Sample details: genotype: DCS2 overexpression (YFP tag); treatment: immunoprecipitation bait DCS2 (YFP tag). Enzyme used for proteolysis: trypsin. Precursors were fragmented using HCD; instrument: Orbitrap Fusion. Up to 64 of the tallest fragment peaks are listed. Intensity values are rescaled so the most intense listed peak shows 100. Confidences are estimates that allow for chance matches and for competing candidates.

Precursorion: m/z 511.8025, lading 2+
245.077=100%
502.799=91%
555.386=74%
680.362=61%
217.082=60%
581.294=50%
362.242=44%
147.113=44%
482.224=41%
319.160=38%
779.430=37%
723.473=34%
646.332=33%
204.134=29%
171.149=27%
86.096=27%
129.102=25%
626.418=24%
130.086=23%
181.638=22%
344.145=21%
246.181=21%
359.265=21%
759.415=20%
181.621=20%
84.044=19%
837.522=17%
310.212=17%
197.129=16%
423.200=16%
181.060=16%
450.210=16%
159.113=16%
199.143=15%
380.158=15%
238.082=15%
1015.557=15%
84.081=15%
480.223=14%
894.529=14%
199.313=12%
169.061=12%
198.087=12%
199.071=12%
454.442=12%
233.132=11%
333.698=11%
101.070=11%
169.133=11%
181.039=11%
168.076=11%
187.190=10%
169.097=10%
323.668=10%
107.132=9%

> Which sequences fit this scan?
QGGGPAPVLVK - secure, 99%

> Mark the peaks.
| m/z | ion |
|---|---|
| 84.044 | imm(Q-NH3) |
| 84.081 | imm(K-NH3) |
| 86.096 | imm(L/I) |
| 101.070 | a1 |
| 129.102 | y1-H2O |
| 130.086 | y1-NH3 |
| 147.113 | y1 |
| 168.076 | b2-H2O |
| 169.061 | b2-NH3 |
| 246.181 | y2 |
| 310.212 | internal PVL |
| 359.265 | y3 |
| 362.242 | y7++ |
| 380.158 | b5-NH3 |
| 450.210 | b6-H2O |
| 502.799 | precursor-H2O++ |
| 555.386 | y5 |
| 626.418 | y6 |
| 646.332 | b8-H2O |
| 723.473 | y7 |
| 759.415 | b9-H2O |
| 837.522 | y9 |

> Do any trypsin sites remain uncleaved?
Zero missed sites.

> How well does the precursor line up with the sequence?
Computed m/z 511.8033, giving -1.5 ppm error.

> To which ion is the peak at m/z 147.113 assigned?
What appears at m/z 147.113 is y1, namely the last residue (K), charge 1+.

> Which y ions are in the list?
y1, y2, y3, y5, y6, y7 and y9.